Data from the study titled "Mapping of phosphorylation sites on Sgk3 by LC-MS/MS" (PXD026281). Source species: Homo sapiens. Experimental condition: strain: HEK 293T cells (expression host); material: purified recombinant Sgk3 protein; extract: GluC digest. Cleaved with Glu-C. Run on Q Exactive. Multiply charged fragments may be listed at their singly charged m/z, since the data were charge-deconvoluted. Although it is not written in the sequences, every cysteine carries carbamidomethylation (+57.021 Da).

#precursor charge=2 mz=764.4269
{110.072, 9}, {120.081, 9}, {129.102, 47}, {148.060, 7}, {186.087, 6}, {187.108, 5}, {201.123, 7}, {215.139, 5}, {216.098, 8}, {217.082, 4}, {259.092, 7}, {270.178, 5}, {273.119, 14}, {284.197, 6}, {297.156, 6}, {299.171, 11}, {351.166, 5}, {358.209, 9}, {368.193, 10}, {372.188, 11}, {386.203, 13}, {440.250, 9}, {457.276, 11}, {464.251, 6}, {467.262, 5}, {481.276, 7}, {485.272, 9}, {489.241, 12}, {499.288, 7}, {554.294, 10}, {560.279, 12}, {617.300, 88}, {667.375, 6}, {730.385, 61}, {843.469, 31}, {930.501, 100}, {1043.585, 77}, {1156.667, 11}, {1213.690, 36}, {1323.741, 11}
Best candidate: VSQGLLSLLGANRAE (0.99)
PTMs: none
Elemental formula: C65H114N20O22
Precursor mass error: -1.6 ppm
Share of listed intensity explained: 79%
Backbone bonds with an ion: 11 of 14
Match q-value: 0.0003
Source protein: Kinetochore protein Spc24 (SPC24, Q8NBT2)
Position in protein: 10-24
Residues the ladder does not order: V1-S2, N12-A14
Fragment assignments:
930.501,y9
617.300,y6
1043.585,y10
730.385,y7
1213.690,y12
843.469,y8
273.119,SQG internal
386.203,SQGL internal
560.279,y5
489.241,y4
457.276,a5
299.171,QGL internal
1156.667,y11
372.188,b4
1323.741,y13-H2O
485.272,b5
216.098,SQ internal
201.123,LS internal
148.060,y1
667.375,b7-H2O
186.087,QG internal
297.156,b3-H2O
284.197,GLL internal
187.108,b2
467.262,b5-H2O